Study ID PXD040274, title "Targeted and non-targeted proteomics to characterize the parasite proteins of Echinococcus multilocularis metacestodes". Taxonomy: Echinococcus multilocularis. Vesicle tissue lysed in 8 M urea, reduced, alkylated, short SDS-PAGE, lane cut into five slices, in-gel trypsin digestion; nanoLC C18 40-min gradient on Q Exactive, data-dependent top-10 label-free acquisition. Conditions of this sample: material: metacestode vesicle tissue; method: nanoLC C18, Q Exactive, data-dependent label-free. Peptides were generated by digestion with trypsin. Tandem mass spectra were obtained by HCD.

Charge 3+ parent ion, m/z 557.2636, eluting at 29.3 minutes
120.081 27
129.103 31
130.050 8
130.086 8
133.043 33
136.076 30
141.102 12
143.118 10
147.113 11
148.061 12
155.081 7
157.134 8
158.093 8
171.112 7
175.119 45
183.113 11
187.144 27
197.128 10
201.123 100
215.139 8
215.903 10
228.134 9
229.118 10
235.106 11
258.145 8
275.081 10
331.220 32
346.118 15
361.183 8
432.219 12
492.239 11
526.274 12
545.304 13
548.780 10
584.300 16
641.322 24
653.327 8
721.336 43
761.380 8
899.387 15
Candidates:
  DLC[+57.0215]NALNYYPN[+0.9840]RR: almost certain
Modified residues: carbamidomethylation on C3 and deamidation on N11
Chemical formula: C71H108N22O23S
Calculated mass: 1668.7678 Da
Error: +0.7 ppm
Cleavages seen: 7 of 12
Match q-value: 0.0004
Source protein: Tegumental antigen (EmuJ_001001400, A0A068YJ49)
Residues whose order the peaks leave open: D1-L2, N7-N11
Annotation: 175.119 (y1), 331.220 (y2), 492.239 (y7++), 548.780 (y8++), 584.300 (y9++), 641.322 (y10++), 721.336 (y11++), 229.118 (b2), 158.093 (y1-NH3), 526.274 (y4-NH3), 201.123 (a2), 228.134 (int(LN)), 275.081 (int(C[+57.0215]N)), 346.118 (int(C[+57.0215]NA)), 133.043 (immonium C(cam)), 136.076 (immonium Y)